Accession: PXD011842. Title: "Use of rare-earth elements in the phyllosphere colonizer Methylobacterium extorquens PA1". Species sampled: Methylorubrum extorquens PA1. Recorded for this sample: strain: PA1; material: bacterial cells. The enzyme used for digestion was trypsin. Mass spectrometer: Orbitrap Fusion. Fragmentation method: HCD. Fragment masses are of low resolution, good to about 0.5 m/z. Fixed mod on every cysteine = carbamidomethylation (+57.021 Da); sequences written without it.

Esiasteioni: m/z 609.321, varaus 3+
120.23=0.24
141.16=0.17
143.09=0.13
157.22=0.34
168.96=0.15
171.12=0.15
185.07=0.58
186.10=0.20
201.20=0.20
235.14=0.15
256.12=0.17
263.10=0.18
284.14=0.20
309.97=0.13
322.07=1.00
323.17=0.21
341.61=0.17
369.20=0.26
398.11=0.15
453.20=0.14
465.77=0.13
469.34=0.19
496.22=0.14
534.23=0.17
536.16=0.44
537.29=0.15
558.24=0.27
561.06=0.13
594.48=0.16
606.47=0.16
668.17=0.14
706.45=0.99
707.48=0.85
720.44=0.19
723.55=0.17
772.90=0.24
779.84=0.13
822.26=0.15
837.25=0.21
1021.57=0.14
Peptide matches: {"ALAPAEAPADNVVAVDFR": "probable"}
Elemental formula: C81H128N22O26; Calculated monoisotopic mass: 1824.9370 Da; Matched intensity: 41%; Order not shown by the fragments: A1-L2, P4-N11, V13-A14, V15-D16, F17-R18
Peak annotations:
120.23 imm F
157.22 a2
185.07 b2
256.12 b3
322.07 y2
536.16 y4
537.29 y4 iso1
561.06 b12++
706.45 y6
1021.57 b11